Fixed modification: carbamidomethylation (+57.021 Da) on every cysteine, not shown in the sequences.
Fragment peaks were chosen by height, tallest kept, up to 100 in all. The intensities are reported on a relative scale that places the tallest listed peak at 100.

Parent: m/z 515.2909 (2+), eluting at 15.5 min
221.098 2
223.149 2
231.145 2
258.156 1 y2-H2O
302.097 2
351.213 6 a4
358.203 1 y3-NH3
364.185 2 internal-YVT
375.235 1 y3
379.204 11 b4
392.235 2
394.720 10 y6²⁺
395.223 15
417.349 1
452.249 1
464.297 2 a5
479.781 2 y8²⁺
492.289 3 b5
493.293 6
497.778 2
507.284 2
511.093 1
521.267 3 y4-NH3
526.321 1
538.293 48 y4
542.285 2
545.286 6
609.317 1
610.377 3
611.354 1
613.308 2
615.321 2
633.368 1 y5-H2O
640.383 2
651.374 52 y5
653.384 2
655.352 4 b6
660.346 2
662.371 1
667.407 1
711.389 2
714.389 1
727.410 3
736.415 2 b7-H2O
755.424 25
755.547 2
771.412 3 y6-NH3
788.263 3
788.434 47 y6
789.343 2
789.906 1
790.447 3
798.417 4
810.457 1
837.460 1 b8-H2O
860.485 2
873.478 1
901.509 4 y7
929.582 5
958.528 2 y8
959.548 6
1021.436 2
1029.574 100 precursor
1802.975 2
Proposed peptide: AGIHIYVTR
Certainty: 99%
Mods: none
Share of listed intensity explained: 70%
Bond coverage: 6 of 8
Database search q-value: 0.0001
Source protein: FAD-binding FR-type domain-containing protein (PDIGIT_LOCUS5452, A0A9W4UDQ1)
Protein's organism: Periconia digitata
Measured neutral mass: 1028.567 Da
Order not shown by the fragments: V7-R9

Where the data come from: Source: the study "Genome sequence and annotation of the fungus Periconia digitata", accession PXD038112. The biological material was derived from Periconia digitata. Conditions of this sample: strain: Y3 (CNCM I-4278); material: mycelium. Proteins were proteolysed with trypsin. Tandem mass spectra were obtained on timsTOF Pro.